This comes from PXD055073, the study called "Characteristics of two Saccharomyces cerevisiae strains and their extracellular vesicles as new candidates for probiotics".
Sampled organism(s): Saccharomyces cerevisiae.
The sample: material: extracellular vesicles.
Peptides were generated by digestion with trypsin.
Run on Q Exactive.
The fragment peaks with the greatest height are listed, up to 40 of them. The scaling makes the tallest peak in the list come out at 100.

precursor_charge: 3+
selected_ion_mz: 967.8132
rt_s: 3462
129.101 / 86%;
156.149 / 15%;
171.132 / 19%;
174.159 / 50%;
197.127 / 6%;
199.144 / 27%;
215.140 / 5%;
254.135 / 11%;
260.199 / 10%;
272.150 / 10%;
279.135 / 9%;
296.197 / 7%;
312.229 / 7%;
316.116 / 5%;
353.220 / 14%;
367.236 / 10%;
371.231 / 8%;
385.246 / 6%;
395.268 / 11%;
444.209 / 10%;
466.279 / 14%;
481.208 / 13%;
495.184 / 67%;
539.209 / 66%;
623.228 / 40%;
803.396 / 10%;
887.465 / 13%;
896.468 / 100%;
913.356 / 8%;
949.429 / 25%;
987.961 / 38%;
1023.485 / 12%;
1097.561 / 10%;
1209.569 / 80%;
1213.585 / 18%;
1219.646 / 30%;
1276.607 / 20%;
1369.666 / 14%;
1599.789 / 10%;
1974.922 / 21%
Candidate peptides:
  VVITAPSSTAPMFVMGVN(+0.98)EDKYTSDLK	fair
Measured neutral mass: 2900.418 Da
Identified fragments: 260.199 -> y2; 1369.666 -> y12; 1974.922 -> y17; 987.961 -> y17^2; 1023.485 -> y18^2; 1209.569 -> y22^2; 199.144 -> b2; 312.229 -> b3; 129.101 -> y1-H2O; 395.268 -> b4-H2O; 385.246 -> internal-VITA; 444.209 -> internal-PSSTA